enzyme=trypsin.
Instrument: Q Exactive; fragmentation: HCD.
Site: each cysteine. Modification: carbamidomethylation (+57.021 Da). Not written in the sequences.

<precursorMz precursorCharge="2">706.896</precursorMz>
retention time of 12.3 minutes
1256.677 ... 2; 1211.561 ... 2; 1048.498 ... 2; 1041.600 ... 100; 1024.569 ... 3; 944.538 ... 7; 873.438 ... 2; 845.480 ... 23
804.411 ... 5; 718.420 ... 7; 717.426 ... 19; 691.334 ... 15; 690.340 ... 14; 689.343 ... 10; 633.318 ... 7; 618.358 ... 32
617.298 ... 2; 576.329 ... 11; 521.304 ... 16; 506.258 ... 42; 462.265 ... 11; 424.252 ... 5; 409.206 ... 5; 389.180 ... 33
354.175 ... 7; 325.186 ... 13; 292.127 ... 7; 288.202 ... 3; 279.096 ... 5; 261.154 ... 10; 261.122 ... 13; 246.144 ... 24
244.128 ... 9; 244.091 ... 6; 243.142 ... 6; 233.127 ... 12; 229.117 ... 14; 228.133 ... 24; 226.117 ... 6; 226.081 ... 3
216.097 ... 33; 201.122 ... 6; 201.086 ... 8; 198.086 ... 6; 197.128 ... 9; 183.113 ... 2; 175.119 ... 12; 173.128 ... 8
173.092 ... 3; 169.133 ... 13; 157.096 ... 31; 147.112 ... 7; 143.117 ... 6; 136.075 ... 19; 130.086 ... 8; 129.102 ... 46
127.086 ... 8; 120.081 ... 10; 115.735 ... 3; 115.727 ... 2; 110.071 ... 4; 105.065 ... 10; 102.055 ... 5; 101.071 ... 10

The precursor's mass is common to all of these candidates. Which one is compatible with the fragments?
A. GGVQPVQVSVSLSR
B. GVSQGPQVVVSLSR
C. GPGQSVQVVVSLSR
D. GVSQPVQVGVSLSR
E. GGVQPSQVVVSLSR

D (GVSQPVQVGVSLSR). Matched b and y ions by option: 2 for A, 7 for B, 2 for C, 9 for D and 2 for E.

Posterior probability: 99%
Ion assignments: 101.07 -> Q immonium; 129.10 -> a2; 157.10 -> b2; 169.13 -> int PV-CO; 173.13 -> int SL-CO; 175.12 -> y1; 183.11 -> int SL-H2O; 197.13 -> int PV; 198.09 -> int SQ-H2O; 201.12 -> int SL; 216.10 -> int SQ; 226.12 -> b3-H2O; 228.13 -> int VQ; 244.13 -> b3; 325.19 -> int QPV; 354.18 -> b4-H2O; 424.25 -> int PVQV; 462.27 -> y4; 521.30 -> y10++; 576.33 -> y11-H2O++; 618.36 -> y6; 717.43 -> y7; 845.48 -> y8; 1024.57 -> y10-NH3; 1041.60 -> y10